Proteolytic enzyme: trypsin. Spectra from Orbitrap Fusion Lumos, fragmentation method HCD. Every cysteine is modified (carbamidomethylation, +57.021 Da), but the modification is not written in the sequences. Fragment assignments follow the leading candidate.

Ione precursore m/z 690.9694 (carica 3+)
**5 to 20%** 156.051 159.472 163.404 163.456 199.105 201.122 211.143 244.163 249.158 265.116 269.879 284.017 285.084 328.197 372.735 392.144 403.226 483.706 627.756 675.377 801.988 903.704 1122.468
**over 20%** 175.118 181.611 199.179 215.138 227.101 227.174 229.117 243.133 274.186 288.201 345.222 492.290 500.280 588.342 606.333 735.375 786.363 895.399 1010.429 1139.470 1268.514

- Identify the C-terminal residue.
  Arginine [R].

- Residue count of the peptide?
  Number of residues: 17.

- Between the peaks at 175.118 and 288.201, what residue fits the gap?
  That is a gap of 113.083, so it matches leucine or isoleucine (L/I) (residue mass 113.084).

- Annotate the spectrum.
  y1 +R 175.12, y2 +I 288.20, y3 +G 345.22, y4 +F 492.29, y5 +N 606.33, y6 +E 735.38, y7 +C 895.40, y8 +D 1010.43, y9 +E 1139.47, y10 +E 1268.51, b2 +LD 229.12, y3-NH3 328.20, b7-NH3 786.36, a2 201.12, int(LE-CO) 215.14, int(LE) 243.13, int(DEF) 392.14

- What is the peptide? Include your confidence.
  LDEFANLEEDCENFGIR
Chance of being right: 99%